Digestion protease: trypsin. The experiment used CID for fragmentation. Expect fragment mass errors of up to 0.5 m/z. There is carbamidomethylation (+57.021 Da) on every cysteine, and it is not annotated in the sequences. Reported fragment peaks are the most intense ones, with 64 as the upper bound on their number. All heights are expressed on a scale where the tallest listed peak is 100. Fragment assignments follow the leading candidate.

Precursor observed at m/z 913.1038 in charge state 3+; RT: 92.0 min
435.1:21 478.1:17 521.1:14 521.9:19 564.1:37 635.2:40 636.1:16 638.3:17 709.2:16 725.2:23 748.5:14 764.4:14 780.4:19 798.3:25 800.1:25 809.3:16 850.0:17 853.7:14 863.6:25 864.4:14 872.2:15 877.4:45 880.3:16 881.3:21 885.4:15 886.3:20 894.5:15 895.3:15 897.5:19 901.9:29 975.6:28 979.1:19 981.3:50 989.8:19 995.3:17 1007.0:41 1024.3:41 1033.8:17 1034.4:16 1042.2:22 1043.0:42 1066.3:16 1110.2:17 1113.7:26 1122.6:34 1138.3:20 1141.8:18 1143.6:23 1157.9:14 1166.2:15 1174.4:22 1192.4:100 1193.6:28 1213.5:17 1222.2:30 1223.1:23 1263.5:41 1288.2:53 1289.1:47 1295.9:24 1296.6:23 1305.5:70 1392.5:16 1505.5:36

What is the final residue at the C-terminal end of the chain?
K (lysine).

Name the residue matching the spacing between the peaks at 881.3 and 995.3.
Observed difference: 114.0. Matching residue: asparagine (N). Residue mass: 114.0.

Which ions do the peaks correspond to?
y4 478.1, y5 638.3, y6 709.2, y7 780.4, y8 881.3, y9 995.3, y11 1213.5, y16++ 850.0, y25++ 1295.9, b16++ 798.3, b17++ 872.2, b23++ 1174.4, y8-NH3 or y25+++ 864.4

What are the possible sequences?
FEALAAHDALVELSGAM(+15.99)NTAACSLMK
Posterior probability: 0.95

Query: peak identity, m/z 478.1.
The annotation at m/z 478.1 is y4, which stands for the last 4 residues (SLMK), charge 1+.